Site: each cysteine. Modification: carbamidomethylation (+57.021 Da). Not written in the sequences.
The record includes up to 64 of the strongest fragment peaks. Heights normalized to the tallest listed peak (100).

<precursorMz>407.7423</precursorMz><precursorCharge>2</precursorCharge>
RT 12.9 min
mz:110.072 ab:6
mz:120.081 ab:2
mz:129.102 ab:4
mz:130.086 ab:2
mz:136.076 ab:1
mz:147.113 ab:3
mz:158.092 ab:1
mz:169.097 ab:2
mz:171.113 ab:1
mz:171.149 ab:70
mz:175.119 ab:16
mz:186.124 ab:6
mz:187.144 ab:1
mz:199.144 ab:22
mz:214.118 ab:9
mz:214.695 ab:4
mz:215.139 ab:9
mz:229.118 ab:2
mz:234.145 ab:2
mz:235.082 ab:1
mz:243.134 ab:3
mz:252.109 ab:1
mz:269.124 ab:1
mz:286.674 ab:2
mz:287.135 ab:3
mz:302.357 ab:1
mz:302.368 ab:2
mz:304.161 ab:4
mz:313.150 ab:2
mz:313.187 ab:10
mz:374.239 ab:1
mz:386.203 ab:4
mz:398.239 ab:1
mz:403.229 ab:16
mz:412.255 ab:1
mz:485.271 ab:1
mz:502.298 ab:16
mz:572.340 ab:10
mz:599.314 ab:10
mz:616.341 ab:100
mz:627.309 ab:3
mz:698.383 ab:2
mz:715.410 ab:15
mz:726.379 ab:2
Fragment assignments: 175.119 y1 | 304.161 y2 | 403.229 y3 | 502.298 y4 | 616.341 y5 | 715.410 y6 | 199.144 b2 | 313.187 b3 | 412.255 b4 | 158.092 y1-NH3 | 287.135 y2-NH3 | 386.203 y3-NH3 | 485.271 y4-NH3 | 599.314 y5-NH3 | 698.383 y6-NH3 | 171.149 a2 | 186.124 internal VN-CO | 214.118 internal VN | 229.118 internal VE
Proposed sequence: VVNVVER
Certainty: almost certain, 99%
PTMs: none | Chemical formula: C35H63N11O11 | Precursor error: -1.0 ppm | Neutral mass: 813.470 Da | Specificity: one end was not made by the enzyme

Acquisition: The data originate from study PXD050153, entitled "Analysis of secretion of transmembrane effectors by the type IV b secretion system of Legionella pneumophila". Derived from Legionella pneumophila. The digestion used trypsin. Acquisition: HCD on Q Exactive.